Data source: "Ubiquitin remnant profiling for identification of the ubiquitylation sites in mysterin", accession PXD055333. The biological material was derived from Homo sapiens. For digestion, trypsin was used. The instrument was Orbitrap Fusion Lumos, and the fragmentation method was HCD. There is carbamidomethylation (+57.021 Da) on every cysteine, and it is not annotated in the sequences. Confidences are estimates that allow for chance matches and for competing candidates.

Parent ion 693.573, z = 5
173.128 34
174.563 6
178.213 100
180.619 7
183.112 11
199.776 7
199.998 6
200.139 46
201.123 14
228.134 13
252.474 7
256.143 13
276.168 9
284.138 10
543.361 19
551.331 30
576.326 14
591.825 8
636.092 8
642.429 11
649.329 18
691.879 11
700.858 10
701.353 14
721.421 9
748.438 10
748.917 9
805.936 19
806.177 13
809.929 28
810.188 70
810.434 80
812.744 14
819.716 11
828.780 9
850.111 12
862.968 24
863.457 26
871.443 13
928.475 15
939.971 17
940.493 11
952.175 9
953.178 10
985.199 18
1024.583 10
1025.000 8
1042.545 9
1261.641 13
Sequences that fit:
1. NLPWVEK[GG]YRPQTLNDLISHQDILSTIQK (0.90)
PTMs: a diglycine remnant of ubiquitin on K7
Elemental formula: C155H247N43O47
Calculated monoisotopic mass: 3462.8260 Da
Backbone bonds with an ion: 9 of 27
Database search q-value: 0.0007
Neutral mass: 3462.829 Da
Fragment matches: 200.139 = a2, 228.134 = b2, 576.326 = y5, 591.825 = y10^2, 691.879 = y12^2, 748.438 = y13^2, 805.936 = y14^2, 862.968 = y15^2, 952.175 = y23^3, 985.199 = y24^3